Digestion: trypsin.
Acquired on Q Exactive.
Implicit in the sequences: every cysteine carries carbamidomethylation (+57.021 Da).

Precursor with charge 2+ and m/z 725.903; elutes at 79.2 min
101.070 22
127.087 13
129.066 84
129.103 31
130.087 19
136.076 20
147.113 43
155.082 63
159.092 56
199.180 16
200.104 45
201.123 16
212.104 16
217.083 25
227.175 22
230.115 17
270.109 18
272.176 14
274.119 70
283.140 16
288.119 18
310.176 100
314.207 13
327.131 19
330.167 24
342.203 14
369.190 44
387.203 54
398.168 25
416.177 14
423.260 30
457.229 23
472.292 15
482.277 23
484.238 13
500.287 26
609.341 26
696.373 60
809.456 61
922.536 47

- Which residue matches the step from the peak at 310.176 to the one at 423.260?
  The separation is 113.084, consistent with leucine or isoleucine (L/I) at residue mass 113.084.

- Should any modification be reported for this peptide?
  No, there is none to report.

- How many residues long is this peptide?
  Its length is 13 residues.

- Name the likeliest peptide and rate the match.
  AGATDLLISWIYK
Match probability: 0.99

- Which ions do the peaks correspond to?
  a2+ = 101.070, b2+ = 129.066, y1-H2O+ = 129.103, y1-NH3+ = 130.087, Y immonium = 136.076, y1+ = 147.113, W immonium = 159.092, int. LL-CO = 199.180, b3+ = 200.104, int. IS = 201.123, int. GAT-H2O = 212.104, int. TD = 217.083, int. LL = 227.175, int. GAT = 230.115, int. ATD-H2O = 270.109, int. SW = 274.119, b4-H2O+ = 283.140, int. ATD = 288.119, y2+ = 310.176, int. LIS = 314.207, int. TDL = 330.167, int. DLL = 342.203, int. ISW-H2O = 369.190, int. ISW = 387.203, b5-H2O+ = 398.168, b5+ = 416.177, y3+ = 423.260, int. LISW = 500.287, y4+ = 609.341, y5+ = 696.373, y6+ = 809.456, y7+ = 922.536

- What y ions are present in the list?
  y1, y2, y3, y4, y5, y6 and y7.

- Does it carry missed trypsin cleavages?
  Zero missed sites.